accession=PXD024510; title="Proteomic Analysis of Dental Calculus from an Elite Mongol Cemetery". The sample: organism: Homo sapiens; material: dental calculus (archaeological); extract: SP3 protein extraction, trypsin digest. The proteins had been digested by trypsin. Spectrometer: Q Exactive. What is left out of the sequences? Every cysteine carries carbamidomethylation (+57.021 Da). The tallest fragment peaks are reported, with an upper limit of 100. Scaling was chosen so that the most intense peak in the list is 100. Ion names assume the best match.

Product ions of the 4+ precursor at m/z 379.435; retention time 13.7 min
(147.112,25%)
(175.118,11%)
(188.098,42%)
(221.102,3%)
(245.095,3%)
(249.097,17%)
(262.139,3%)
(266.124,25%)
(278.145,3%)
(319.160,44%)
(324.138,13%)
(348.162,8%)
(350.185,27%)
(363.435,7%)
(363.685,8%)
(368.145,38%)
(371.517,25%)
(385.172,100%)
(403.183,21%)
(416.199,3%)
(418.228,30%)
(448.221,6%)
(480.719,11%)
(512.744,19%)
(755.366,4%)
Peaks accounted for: 147.11 y1; 262.14 y2; 319.16 y3; 418.23 y4; 278.15 y5++; 755.37 y7; 371.52 y10+++; 266.12 b2; 403.18 b3; 324.14 b5++; 416.20 b7++; 480.72 b8++; 249.10 b2-NH3; 385.17 b3-H2O; 363.44 prec-CH4SO++++; 245.10 internal PM(ox); 363.69 prec-CH4SO++++ iso1
Proposed sequence: HQHPM(ox)LAEHVGDK
Confidence: confident, 99%
Modifications: oxidation on M5
Calculated monoisotopic mass: 1513.7096 Da
Matched intensity: 69%
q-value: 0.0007
Precursor neutral mass: 1513.711 Da